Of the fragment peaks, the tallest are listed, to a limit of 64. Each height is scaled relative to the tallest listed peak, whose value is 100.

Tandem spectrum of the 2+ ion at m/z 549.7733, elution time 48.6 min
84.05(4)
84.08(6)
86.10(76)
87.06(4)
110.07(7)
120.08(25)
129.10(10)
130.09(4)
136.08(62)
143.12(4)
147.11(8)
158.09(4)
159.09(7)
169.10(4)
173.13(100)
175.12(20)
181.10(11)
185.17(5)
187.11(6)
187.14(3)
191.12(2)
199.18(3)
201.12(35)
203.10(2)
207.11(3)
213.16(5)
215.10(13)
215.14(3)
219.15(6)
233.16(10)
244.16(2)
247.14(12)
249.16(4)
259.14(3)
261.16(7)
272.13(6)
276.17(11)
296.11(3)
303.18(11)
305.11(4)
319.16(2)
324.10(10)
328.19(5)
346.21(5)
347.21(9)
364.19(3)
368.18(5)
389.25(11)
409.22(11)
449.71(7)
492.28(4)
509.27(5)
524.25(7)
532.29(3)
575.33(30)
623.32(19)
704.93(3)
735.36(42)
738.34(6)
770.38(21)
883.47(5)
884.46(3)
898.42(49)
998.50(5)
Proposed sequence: SLYC(cam)WLTR 99%
Chemical formula: C50H75N13O13S
Monoisotopic mass: 1097.5328 Da
Intensity explained: 62%
Backbone bonds with an ion: 6 of 7
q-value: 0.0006
Protein's organism: Psylliodes chrysocephalus
Measured neutral mass: 1097.532 Da
Order not shown by the fragments: S1-L2
Explained peaks: 86.10 immonium L/I, 136.08 immonium Y, 158.09 y1-NH3, 159.09 immonium W, 173.13 a2, 175.12 y1, 187.14 internal LT-CO, 201.12 b2, 215.14 internal LT, 259.14 y2-NH3, 276.17 y2, 296.11 internal YC(cam)-CO, 324.10 internal YC(cam), 364.19 b3, 368.18 y5++, 389.25 y3, 449.71 y6++, 575.33 y4, 735.36 y5, 898.42 y6

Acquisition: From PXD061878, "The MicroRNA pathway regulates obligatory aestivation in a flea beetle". Origin (species): Psylliodes chrysocephalus. Digestion: trypsin. Instrument: Q Exactive, HCD.